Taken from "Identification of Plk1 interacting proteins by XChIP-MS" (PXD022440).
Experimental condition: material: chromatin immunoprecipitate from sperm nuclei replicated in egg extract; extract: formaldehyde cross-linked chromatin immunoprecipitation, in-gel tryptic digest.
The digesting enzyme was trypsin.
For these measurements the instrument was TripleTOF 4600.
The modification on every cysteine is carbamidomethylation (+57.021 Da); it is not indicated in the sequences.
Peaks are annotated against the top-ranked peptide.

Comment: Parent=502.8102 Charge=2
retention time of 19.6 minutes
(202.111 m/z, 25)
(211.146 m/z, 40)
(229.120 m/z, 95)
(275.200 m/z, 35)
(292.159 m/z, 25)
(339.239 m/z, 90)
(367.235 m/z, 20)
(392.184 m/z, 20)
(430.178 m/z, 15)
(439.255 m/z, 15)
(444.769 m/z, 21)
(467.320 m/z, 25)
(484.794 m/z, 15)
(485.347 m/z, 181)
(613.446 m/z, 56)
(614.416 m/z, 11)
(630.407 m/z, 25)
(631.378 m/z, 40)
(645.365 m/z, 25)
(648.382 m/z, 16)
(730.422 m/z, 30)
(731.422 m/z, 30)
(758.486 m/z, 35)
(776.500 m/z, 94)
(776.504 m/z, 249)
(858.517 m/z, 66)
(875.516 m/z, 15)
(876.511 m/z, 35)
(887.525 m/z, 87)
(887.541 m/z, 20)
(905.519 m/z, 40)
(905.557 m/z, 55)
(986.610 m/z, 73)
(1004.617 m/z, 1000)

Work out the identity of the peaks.
229.120 is b(2), 392.184 is b(3), 444.769 is y(7)-NH3^2, 485.347 is y(4), 613.446 is y(5), 730.422 is b(6), 776.504 is y(6), 858.517 is b(7), 887.541 is y(7)-H2O, 905.557 is y(7), 1004.617 is precursor

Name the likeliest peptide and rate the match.
VEYKPIKK
Estimated confidence: very high, 99%
Alternatives: none close

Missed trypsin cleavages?
Count: 1. Location: after K7.

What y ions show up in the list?
y4, y5, y6 and y7.

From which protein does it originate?
Pyruvate carboxylase (LOC108715122, A0A1L8GCZ4), residues 32 to 39; it is shared, with other genes numbering 1.

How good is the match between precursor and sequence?
The expected m/z is 502.8106, making the error -0.8 ppm.